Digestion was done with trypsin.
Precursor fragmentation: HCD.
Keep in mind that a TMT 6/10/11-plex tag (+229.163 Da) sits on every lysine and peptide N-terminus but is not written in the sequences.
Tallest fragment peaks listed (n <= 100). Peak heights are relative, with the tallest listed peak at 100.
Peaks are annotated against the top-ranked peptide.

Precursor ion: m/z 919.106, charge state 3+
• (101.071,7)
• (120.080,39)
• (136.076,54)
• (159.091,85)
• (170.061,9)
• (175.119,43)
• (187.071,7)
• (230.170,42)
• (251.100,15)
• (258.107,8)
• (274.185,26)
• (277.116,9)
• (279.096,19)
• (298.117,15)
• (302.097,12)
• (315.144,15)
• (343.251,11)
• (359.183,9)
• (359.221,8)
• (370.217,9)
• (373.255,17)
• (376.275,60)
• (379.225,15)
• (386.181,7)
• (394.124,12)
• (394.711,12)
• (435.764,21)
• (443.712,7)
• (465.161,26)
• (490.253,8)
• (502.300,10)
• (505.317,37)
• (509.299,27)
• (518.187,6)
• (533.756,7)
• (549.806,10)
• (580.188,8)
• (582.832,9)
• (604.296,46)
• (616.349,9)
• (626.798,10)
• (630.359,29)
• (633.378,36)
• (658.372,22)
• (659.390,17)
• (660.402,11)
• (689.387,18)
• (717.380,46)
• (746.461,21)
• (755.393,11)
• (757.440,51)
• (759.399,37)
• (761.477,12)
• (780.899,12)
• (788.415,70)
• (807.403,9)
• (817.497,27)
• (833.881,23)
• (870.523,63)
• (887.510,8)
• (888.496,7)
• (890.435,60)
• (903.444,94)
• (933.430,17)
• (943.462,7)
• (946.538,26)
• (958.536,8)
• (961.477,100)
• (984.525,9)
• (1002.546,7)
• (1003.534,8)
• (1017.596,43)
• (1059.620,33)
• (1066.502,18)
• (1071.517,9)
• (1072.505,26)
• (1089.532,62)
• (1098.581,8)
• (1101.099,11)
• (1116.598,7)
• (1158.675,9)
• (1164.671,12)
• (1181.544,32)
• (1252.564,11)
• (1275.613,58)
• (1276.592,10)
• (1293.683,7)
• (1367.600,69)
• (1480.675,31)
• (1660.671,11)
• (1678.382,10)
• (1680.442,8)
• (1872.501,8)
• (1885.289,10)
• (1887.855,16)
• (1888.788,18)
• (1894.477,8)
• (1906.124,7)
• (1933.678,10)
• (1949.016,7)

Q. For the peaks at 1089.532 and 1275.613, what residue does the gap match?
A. Here the gap is 186.081, a match for tryptophan (W) with its residue mass of 186.079.

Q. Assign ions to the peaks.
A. 961.477 y8, 903.444 b6, 159.091 W immonium, 788.415 b5, 1367.600 b10, 1089.532 y9, 890.435 y7, 1275.613 y10, 136.076 Y immonium, 717.380 b4, 604.296 b3, 175.119 y1, 230.170 cleaved tag, 759.399 y6, 1181.544 b8, 1480.675 b11, 630.359 y5, 465.161 internal ADYD, 1072.505 y9-NH3, 274.185 y2, 279.096 internal DY, 1066.502 b7, 689.387 a4, 373.255 y3, 315.144 internal WQ, 251.100 internal DY-CO, 394.124 internal DYD, 302.097 internal DAD, 1252.564 b9, 502.300 y4, 1071.517 y9-H2O, 490.253 b2, 258.107 internal EQ, 187.071 internal AD, 943.462 y8-H2O, 386.181 internal WQA, 101.071 Q immonium

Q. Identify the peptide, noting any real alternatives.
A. EMNIADYDADLWQAMEQEVVR [99%]

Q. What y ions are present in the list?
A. y1, y2, y3, y4, y5, y6, y7, y8, y9 and y10.

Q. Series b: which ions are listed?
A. b2, b3, b4, b5, b6, b7, b8, b9, b10 and b11.